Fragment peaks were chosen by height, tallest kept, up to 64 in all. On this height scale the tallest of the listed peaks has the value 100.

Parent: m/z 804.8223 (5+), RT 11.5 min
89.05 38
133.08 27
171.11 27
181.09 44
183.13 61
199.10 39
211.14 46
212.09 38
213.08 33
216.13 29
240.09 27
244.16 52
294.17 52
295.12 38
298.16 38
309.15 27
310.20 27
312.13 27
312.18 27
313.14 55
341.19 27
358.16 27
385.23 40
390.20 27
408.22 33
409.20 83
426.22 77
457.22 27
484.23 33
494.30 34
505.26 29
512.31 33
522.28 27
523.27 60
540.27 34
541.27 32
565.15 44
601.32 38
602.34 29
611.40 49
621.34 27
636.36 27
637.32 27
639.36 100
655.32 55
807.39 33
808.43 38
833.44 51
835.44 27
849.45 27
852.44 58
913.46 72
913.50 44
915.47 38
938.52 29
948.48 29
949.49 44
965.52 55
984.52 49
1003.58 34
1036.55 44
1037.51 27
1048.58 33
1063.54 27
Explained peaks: {"244.16": "y2", "312.13": "b3-H2O", "358.16": "y6 2+", "409.20": "b4-H2O or y7 2+", "457.22": "y8 2+", "522.28": "b5-H2O", "540.27": "b5", "601.32": "y5", "621.34": "b6-H2O or y11 2+", "639.36": "b6", "807.39": "b8", "913.46": "y8", "965.52": "b10", "984.52": "y9", "1048.58": "b11-H2O", "1063.54": "b21-H2O 2+"}
Interpretation: ELSPLVPATGTLNPTLNPTLNPTLNPLEQAPTNPLM[+15.9949]PK
Assignment confidence: very likely, 90%
Modified residues: oxidation on M36
Formula: C179H295N45O57S
Precursor mass error: -13.4 ppm
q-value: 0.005
Measured neutral mass: 4019.075 Da

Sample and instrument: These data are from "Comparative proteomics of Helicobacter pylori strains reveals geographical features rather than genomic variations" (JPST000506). The sample: organism: Helicobacter pylori. Digestion was done with trypsin. Low-resolution MS/MS; allow 0.5 m/z on fragment masses.